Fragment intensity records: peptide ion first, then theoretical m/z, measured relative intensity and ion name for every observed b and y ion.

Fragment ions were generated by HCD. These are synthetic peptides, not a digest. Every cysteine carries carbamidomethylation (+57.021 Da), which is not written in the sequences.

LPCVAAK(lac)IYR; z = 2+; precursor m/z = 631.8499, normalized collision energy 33
175.119 , 228 y1;
211.144 , 102 b2;
338.182 , 72 y2;
451.266 , 85 y3;
651.382 , 159 y4;
722.420 , 359 y5;
793.457 , 999 y6;
892.525 , 733 y7

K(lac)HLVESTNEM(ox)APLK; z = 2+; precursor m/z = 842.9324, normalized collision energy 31
147.113 , 221 y1;
260.197 , 41 y2;
338.182 , 999 b2;
357.250 , 265 y3;
428.287 , 70 y4;
434.232 , 8 b7++;
451.266 , 393 b3;
550.335 , 132 b4;
575.322 , 37 y5;
629.293 , 95 b10++;
679.377 , 83 b5;
742.874 , 133 y13++;
818.408 , 45 y7;
919.455 , 68 y8;
981.500 , 30 b8;
1006.487 , 123 y9;
1234.598 , 135 y11;
1328.615 , 89 b11;
1347.682 , 219 y12

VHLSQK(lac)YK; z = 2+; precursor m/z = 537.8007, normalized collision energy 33
147.113 , 73 y1;
237.135 , 839 b2;
310.176 , 92 y2;
350.219 , 197 b3;
383.216 , 23 b6++;
437.251 , 17 b4;
488.267 , 843 y7++;
510.292 , 144 y3;
565.309 , 30 b5;
638.351 , 66 y4;
725.383 , 586 y5;
765.425 , 65 b6;
838.467 , 999 y6;
928.489 , 19 b7;
975.526 , 41 y7

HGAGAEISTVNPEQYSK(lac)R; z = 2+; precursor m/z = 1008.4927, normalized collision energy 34
175.119 , 331 y1;
195.088 , 999 b2;
266.125 , 253 b3;
323.146 , 247 b4;
394.183 , 341 b5;
462.267 , 145 y3;
523.226 , 583 b6;
636.310 , 415 b7;
753.389 , 256 y5;
923.458 , 140 b10;
979.484 , 929 y7;
1037.501 , 378 b11;
1093.527 , 542 y8;
1192.596 , 222 y9;
1293.643 , 345 y10;
1380.675 , 595 y11;
1493.759 , 461 y12;
1622.802 , 242 y13;
1750.861 , 142 y15;
1878.919 , 237 y17

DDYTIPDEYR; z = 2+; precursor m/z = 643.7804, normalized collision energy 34
175.119 , 113 y1;
231.061 , 122 b2;
338.182 , 176 y2;
340.156 , 25 y5++;
394.124 , 84 b3;
447.222 , 4 y7++;
467.225 , 196 y3;
495.172 , 99 b4;
582.252 , 29 y4;
679.305 , 999 y5;
792.389 , 146 y6;
893.436 , 206 y7;
1056.500 , 45 y8